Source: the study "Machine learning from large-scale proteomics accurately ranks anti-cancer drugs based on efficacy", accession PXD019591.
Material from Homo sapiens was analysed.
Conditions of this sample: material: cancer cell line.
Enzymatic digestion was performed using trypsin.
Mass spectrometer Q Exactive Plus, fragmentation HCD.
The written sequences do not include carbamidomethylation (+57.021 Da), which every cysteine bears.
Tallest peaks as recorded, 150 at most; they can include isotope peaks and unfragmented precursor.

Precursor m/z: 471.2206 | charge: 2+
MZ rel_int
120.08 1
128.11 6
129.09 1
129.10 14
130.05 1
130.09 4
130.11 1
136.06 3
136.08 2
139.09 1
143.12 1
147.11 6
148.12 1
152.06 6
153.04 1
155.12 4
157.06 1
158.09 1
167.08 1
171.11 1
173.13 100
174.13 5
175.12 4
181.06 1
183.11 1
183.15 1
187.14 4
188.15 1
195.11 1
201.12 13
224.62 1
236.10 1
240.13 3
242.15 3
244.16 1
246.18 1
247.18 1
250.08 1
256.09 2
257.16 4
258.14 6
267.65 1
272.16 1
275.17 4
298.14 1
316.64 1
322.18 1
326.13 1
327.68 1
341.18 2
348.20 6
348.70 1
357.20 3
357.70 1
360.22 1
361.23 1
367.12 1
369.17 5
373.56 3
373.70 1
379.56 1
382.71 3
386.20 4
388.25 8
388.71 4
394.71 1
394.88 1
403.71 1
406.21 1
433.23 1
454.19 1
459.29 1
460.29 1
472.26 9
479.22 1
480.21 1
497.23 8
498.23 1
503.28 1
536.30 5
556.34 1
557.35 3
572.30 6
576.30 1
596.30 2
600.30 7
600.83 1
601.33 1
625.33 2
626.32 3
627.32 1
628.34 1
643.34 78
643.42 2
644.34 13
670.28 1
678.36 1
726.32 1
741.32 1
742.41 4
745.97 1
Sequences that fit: {"TVAS[Phospho]DLQK": "secure, 99%"}
Modified residues: phosphorylation on S4 | Monoisotopic mass: 940.4267 Da | Precursor mass error: -0.0 ppm | Matched intensity: 66% | Protein's organism: Homo sapiens | Order taken from the database: T1-V2
Ions assigned: y1-H2O (129.10); y1-NH3 (130.09); y1-H2O 13C (130.11); VA-CO internal (143.12); y1 (147.11); y1 13C (148.12); VA internal (171.11); a2 (173.13); a2 13C (174.13); b2-H2O (183.11); b2 (201.12); LQ internal (242.15); a3 (244.16); y2-H2O (257.16); y2-NH3 (258.14); b3 (272.16); y2 (275.17); y6-H3PO4++ (322.18); b4-H3PO4 (341.18); y3 (388.25); y4 (503.28); y5-H3PO4 (572.30); y6-H3PO4 (643.34); y6-H3PO4 13C (644.34); y5 (670.28); y6 (741.32); y7-H3PO4 (742.41)